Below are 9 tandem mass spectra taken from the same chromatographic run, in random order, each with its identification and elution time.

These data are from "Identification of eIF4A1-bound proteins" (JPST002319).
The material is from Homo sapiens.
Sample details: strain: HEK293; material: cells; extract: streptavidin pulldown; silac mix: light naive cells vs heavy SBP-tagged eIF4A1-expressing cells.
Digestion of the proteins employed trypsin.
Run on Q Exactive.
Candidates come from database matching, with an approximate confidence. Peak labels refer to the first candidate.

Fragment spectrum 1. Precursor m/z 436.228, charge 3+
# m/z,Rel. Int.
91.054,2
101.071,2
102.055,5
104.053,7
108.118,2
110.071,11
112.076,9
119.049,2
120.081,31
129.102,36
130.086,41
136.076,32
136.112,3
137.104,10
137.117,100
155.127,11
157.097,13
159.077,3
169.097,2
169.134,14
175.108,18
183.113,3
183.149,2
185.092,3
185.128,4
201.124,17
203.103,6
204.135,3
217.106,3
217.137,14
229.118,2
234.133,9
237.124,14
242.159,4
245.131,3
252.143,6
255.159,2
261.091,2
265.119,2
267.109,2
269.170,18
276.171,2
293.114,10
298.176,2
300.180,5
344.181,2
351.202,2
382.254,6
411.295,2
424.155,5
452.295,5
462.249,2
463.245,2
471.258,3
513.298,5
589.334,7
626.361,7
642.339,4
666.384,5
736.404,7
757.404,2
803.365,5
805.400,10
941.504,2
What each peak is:
  155.127 y1 +K(+8)
  269.170 y2 +N
  382.254 y3 +I
  513.298 y4 +M
  642.339 y5 +E
  805.400 y6 +Y
  941.504 y7 +K(+8)
  471.258 y7^2
  203.103 b2 +TT
  137.117 y1-18
  252.143 y2-17
  462.249 y7-18^2
  185.092 b2-18
  175.108 a2
  424.155 int YEM
  463.245 int YK(+8)Y
  102.055 imm. E
  104.053 imm. M
  136.076 imm. Y
Best match: TTYK(+8)YEMINK(+8)
Certainty: 99%
Elution time: 42.3 minutes

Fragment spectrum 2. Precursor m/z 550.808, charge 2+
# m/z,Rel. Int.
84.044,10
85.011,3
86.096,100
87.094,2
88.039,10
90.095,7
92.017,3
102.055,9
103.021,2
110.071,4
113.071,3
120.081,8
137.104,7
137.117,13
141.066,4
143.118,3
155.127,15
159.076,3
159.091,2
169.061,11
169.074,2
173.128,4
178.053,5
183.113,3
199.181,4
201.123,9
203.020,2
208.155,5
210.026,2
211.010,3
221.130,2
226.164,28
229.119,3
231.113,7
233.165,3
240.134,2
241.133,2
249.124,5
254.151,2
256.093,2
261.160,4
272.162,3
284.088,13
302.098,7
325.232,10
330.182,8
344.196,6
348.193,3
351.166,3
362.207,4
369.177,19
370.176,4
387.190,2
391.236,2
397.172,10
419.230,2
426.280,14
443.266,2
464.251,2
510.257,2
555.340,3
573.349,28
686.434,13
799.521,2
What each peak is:
  155.127 y1 +K(+8)
  226.164 y2 +A
  325.232 y3 +V
  426.280 y4 +T
  573.349 y5 +F
  686.434 y6 +L
  799.521 y7 +L
  302.098 b3 +EGD
  137.117 y1-18
  208.155 y2-18
  555.340 y5-18
  169.061 b2-18
  284.088 b3-18
  397.172 b4-18
  510.257 b5-18
  102.055 a1
  159.076 a2
  173.128 int TV-28
  183.113 int TV-18
  201.123 int TV
  221.130 int FT-28
  229.119 int DL
  231.113 int FT-18
  233.165 int LF-28
  249.124 int FT
  254.151 int TVA-18
  261.160 int LF
  272.162 int TVA
  330.182 int FTV-18
  344.196 int LFT-18
  348.193 int FTV
  362.207 int LFT
  419.230 int FTVA
  84.044 imm. E-18
  86.096 imm. L/I
  88.039 imm. D
  120.081 imm. F
Best match: EGDLLFTVAK(+8)
Certainty: 99%
Elution time: 67.7 minutes

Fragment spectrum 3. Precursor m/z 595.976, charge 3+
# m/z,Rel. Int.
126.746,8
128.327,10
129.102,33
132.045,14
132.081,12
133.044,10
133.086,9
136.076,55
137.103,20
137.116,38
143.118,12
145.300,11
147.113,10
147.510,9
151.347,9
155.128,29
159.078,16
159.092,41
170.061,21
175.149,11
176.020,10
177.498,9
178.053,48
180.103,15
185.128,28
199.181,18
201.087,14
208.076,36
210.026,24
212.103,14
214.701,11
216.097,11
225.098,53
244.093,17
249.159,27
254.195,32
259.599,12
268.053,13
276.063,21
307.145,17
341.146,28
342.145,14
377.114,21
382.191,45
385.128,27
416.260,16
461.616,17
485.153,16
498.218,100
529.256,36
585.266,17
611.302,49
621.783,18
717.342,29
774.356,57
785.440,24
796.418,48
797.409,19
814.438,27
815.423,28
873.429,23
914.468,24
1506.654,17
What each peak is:
  155.128 y1 +K(+8)
  254.195 y2 +V
  717.342 y6
  774.356 y7 +G
  873.429 y8 +V
  382.191 b3 +MLH
  529.256 b4 +F
  814.438 b7 +LTA
  137.116 y1-18
  307.145 y5-17^2
  796.418 b7-18
  377.114 int TC(cam)D
  133.044 imm. C(cam)
Best match: MLHFLTAVVGSTC(cam)DVK(+8)
Certainty: 99%
Elution time: 75.5 minutes

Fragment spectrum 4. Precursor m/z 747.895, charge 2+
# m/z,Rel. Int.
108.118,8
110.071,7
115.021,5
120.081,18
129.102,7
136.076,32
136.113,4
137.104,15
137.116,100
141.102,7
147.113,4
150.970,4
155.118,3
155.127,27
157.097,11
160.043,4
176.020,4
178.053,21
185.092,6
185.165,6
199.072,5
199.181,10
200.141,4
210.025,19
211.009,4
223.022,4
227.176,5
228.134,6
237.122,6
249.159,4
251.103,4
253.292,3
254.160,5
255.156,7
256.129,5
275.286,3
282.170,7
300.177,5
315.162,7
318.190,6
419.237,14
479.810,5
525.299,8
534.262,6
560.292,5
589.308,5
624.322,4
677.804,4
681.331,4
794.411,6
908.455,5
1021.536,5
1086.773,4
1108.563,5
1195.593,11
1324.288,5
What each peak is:
  155.127 y1 +K(+8)
  318.190 y2 +Y
  419.237 y3 +T
  534.262 y4 +D
  681.331 y5 +F
  794.411 y6 +L
  908.455 y7 +N
  1021.536 y8 +L
  1108.563 y9 +S
  1195.593 y10 +S
  300.177 b2 +K(+8)Y
  589.308 b10^2
  137.116 y1-18
  282.170 b2-18
  315.162 int SLN
  120.081 imm. F
  136.076 imm. Y
Best match: K(+8)YSSLNLFDTYK(+8)
Certainty: 99%
Elution time: 65.0 minutes

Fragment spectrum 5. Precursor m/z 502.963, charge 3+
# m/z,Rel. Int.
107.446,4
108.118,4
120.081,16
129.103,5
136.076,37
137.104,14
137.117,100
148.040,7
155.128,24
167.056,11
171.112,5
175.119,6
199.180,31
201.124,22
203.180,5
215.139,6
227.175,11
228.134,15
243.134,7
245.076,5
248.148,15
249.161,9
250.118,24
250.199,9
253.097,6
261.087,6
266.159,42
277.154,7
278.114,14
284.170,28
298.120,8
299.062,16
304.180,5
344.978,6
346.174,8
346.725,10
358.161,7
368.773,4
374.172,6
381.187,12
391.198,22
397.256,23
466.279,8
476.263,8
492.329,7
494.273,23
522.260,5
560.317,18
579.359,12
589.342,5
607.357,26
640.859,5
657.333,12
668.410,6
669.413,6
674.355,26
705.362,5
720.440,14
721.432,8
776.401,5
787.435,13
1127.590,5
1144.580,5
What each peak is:
  155.128 y1 +K(+8)
  284.170 y2 +E
  397.256 y3 +L
  560.317 y4 +Y
  674.355 y5 +N
  787.435 y6 +L
  1144.580 y9 +EDI
  640.859 y10^2 +K(+8)
  227.175 b2 +IL
  492.329 b4 +K(+8)E
  607.357 b5 +D
  304.180 b5^2
  720.440 b6 +I
  137.117 y1-18
  266.159 y2-18
  657.333 y5-17
  1127.590 y9-17
  589.342 b5-18
  199.180 a2
  579.359 a5
  358.161 int EDI
  381.187 int K(+8)ED
  391.198 int LNY
  494.273 int LK(+8)ED
  136.076 imm. Y
Best match: ILK(+8)EDILNYLEK(+8)
Certainty: 99%
Elution time: 74.3 minutes

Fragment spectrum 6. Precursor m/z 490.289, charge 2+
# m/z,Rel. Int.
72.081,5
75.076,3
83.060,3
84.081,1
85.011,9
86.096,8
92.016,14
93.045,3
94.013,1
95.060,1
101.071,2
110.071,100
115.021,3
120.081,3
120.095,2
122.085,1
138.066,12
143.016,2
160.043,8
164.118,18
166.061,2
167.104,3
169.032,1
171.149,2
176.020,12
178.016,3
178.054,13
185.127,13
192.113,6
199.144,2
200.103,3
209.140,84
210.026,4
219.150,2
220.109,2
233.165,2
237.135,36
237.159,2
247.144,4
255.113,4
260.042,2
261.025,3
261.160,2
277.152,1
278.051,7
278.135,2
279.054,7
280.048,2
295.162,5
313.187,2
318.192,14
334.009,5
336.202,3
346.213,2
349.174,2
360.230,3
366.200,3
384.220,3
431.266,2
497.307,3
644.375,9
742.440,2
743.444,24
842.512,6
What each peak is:
  185.127 y1 +R(+10)
  313.187 y2 +Q
  384.220 y3 +A
  497.307 y4 +I
  644.375 y5 +F
  743.444 y6 +V
  842.512 y7 +V
  237.135 b2 +HV
  336.202 b3 +V
  318.192 b3-18
  209.140 a2
  171.149 int VV-28
  199.144 int VV
  200.103 int AQ
  219.150 int VF-28
  233.165 int FI-28
  247.144 int VF
  261.160 int FI
  346.213 int VVF
  360.230 int VFI
  431.266 int VFIA
  72.081 imm. V
  86.096 imm. L/I
  101.071 imm. Q
  110.071 imm. H
  120.081 imm. F
Best match: HVVFIAQR(+10)
Certainty: 99%
Elution time: 40.4 minutes

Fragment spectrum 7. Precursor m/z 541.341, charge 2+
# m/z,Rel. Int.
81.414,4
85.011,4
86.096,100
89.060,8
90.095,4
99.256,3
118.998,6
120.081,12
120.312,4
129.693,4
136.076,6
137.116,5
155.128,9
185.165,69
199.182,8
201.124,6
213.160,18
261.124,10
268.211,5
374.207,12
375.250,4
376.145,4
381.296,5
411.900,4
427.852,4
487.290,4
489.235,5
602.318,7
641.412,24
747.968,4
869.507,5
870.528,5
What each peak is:
  155.128 y1 +K(+8)
  268.211 y2 +L
  381.296 y3 +L
  641.412 y5 +PY
  213.160 b2 +LV
  137.116 y1-18
  185.165 a2
  261.124 int PY
  374.207 int PYL
  487.290 int PYLL
  489.235 int LDPY
  86.096 imm. L/I
  136.076 imm. Y
Best match: LVLDPYLLK(+8)
Certainty: 99%
Elution time: 77.3 minutes

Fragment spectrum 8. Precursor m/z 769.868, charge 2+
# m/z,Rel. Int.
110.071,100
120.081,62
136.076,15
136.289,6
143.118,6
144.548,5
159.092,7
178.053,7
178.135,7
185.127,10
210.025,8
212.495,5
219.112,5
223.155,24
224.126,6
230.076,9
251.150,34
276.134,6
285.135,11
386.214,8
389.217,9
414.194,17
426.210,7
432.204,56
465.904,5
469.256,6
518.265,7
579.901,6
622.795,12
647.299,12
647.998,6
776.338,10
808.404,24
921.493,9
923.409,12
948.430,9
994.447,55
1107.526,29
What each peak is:
  185.127 y1 +R(+10)
  389.217 y3 +FG
  518.265 y4 +E
  647.299 y5 +E
  776.338 y6 +E
  923.409 y7 +F
  994.447 y8 +A
  1107.526 y9 +L
  622.795 y10^2 +H
  432.204 b3 +FFH
  414.194 b3-18
  219.112 int AF
  223.155 int HL-28
  251.150 int HL
  285.135 int FH
  469.256 int FHLA
  110.071 imm. H
  120.081 imm. F
Best match: FFHLAFEEEFGR(+10)
Certainty: 99%
Elution time: 79.8 minutes

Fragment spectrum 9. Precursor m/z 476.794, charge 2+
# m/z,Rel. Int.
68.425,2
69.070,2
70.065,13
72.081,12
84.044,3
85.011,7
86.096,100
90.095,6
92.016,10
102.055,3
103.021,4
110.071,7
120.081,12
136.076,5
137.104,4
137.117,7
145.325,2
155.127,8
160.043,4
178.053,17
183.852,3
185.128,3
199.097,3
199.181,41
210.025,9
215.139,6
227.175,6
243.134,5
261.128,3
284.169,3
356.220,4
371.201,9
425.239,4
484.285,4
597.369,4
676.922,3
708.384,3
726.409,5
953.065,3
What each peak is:
  155.127 y1 +K(+8)
  284.169 y2 +E
  371.201 y3 +S
  484.285 y4 +L
  597.369 y5 +I
  726.409 y6 +E
  227.175 b2 +LI
  356.220 b3 +E
  137.117 y1-18
  199.181 a2
  215.139 int IE-28
  243.134 int IE
  84.044 imm. E-18
  86.096 imm. L/I
  102.055 imm. E
Best match: LIEILSEK(+8)
Certainty: 99%
Elution time: 60.0 minutes